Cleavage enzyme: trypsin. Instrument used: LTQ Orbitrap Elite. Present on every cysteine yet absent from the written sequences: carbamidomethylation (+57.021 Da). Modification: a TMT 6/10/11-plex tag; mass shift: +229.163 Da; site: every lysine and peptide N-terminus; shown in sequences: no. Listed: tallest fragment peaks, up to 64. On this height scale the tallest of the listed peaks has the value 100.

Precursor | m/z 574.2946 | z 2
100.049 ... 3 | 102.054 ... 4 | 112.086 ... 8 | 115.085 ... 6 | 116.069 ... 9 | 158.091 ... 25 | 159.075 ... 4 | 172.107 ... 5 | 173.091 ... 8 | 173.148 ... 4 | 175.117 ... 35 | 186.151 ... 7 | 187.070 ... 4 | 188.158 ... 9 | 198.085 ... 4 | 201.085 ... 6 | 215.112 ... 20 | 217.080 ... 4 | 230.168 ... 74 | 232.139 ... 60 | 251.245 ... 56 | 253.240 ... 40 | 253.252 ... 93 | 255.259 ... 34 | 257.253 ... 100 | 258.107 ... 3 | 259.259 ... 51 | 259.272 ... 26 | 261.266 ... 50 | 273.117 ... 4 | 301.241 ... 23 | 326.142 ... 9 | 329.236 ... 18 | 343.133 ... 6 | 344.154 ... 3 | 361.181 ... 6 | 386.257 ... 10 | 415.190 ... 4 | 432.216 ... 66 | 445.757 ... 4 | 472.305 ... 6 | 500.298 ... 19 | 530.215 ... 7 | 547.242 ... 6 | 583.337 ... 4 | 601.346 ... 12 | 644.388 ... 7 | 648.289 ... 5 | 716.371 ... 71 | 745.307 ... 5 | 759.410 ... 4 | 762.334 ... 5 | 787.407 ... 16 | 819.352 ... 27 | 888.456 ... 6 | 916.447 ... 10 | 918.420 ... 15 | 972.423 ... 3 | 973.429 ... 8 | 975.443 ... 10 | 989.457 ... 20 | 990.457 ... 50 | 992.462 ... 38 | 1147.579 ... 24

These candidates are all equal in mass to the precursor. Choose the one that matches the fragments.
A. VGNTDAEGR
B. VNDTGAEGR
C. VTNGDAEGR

Answer: A (VGNTDAEGR).

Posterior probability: 99%
Matched peaks:
mz,ion
230.17,whole tag
716.37,b5
432.22,y4
232.14,y2
175.12,y1
819.35,y8
158.09,y1-NH3
1147.58,p
301.24,a1
215.11,y2-NH3
500.30,b3
329.24,b1
787.41,b6
601.35,b4
386.26,b2
916.45,b7
112.09,immonium R-NH3
530.22,y5-NH3
888.46,a7
547.24,y5
361.18,y3
472.31,a3
745.31,y7-NH3
762.33,y7
648.29,y6
102.05,immonium E
583.34,b4-H2O
759.41,a6
273.12,int GNT
415.19,y4-NH3
344.15,y3-NH3
258.11,int AEG